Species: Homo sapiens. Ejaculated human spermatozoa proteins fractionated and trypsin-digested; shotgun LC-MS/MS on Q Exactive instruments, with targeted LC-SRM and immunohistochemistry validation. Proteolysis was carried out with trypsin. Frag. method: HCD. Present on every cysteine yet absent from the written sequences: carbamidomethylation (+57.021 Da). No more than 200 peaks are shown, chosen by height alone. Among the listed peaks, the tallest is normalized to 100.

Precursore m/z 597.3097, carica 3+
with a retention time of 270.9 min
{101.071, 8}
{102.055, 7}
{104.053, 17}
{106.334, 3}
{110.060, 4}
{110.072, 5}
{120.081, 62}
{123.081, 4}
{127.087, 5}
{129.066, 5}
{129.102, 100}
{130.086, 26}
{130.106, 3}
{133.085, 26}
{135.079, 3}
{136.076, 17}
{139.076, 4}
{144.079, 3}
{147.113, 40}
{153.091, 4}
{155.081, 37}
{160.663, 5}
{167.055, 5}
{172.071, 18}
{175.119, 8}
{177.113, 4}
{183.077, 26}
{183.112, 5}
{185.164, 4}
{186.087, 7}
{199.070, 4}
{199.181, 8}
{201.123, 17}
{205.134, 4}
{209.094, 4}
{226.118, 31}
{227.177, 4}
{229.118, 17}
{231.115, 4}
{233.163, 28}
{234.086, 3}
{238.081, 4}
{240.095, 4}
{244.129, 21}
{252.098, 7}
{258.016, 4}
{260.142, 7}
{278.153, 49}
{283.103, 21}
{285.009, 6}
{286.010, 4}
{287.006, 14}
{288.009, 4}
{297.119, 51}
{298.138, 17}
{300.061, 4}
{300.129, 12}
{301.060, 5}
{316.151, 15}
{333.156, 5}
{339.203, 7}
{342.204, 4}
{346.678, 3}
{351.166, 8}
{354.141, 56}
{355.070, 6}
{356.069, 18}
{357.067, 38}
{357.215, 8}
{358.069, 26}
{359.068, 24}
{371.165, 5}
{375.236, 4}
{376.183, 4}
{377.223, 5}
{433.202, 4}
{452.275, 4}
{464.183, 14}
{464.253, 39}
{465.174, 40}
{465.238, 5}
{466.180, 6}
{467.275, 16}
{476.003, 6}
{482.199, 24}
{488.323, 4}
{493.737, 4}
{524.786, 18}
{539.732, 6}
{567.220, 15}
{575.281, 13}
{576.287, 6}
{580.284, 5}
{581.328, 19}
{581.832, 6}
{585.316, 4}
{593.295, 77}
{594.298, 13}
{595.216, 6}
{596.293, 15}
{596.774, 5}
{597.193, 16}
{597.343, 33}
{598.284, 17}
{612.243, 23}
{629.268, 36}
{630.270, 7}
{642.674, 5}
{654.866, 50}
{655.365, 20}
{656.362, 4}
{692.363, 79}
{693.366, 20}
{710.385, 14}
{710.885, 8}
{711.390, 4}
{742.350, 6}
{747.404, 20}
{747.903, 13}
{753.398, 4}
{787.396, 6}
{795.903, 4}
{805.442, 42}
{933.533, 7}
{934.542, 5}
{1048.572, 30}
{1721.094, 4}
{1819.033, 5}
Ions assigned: y1 at 147.113, y2 at 278.153, y3 at 377.223, y4 at 464.253, y5 at 593.295, y6 at 692.363, y7 at 805.442, y8 at 933.533, y8^2 at 467.275, y9 at 1048.572, y9^2 at 524.786, y10^2 at 581.328, y11^2 at 654.866, y13^2 at 747.404, b2 at 183.077, b3 at 297.119, b4 at 354.141, b5 at 482.199, b6 at 629.268, b7 at 742.350, y1-H2O at 129.102, y1-NH3 at 130.086, y2-H2O at 260.142, y5-H2O at 575.281, y12-NH3^2 at 710.385, y14-NH3^2 at 795.903, b5-H2O at 464.183, b5-NH3 at 465.174, b6-NH3 at 612.243, a2 at 155.081, int NG at 172.071, int AN at 186.087, int ID-CO at 201.123, int ID at 229.118, int VM at 231.115, int DK at 244.129, int VES-H2O at 298.138, int NGQ at 300.129, int VES at 316.151, int GQF at 333.156, int LVE at 342.204, int IDK at 357.215, int ANGQ at 371.165, int FID at 376.183, immonium Q at 101.071, immonium E at 102.055, immonium M at 104.053, immonium F at 120.081, y1-H2O M+1 at 130.106, b5-NH3 M+1 at 466.180, y5-H2O M+1 at 576.287, y10^2 M+1 at 581.832, y5 M+1 at 594.298, b6 M+1 at 630.270, y11^2 M+1 at 655.365, y6 M+1 at 693.366, y12-NH3^2 M+1 at 710.885, y12-NH3^2 M+2 at 711.390, y13^2 M+1 at 747.903, y8 M+1 at 934.542
Possible identities:
- (pyro)-QANGQFIDKLVESVMK (prob. 99%)
Chemical formula: C79H128N20O25S | Calculated monoisotopic mass: 1788.9080 Da | Share of listed intensity explained: 69% | Bonds covered: 14 of 15 | Observed mass: 1788.907 Da | Residues the ladder does not order: Q1-A2